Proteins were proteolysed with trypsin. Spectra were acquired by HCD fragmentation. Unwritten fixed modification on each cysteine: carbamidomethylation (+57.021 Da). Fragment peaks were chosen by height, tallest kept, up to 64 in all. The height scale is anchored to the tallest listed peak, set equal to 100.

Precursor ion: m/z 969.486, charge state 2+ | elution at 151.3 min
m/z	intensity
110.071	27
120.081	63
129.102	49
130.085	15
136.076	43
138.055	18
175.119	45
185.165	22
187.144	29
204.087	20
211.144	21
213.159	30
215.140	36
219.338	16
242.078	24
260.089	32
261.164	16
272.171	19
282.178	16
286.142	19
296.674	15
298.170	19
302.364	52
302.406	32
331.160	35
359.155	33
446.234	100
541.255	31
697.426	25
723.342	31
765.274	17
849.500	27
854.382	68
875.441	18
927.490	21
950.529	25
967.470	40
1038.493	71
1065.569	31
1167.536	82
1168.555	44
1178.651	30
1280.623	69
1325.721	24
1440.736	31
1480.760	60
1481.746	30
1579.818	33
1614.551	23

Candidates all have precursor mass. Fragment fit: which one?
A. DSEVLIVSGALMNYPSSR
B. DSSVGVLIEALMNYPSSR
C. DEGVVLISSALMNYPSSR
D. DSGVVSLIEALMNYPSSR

It's D: DSGVVSLIEALMNYPSSR. Ion types: b and y; matched: 6 for A, 8 for B, 6 for C and 12 for D.

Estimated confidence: almost certain, 99%
Peaks accounted for: 175.119 (y1), 446.234 (y4), 723.342 (y6), 854.382 (y7), 967.470 (y8), 1038.493 (y9), 1167.536 (y10), 1280.623 (y11), 1480.760 (y13), 1579.818 (y14), 260.089 (b3), 359.155 (b4), 242.078 (b3-H2O), 331.160 (a4), 136.076 (imm. Y), 1168.555 (y10 isotope), 1481.746 (y13 isotope)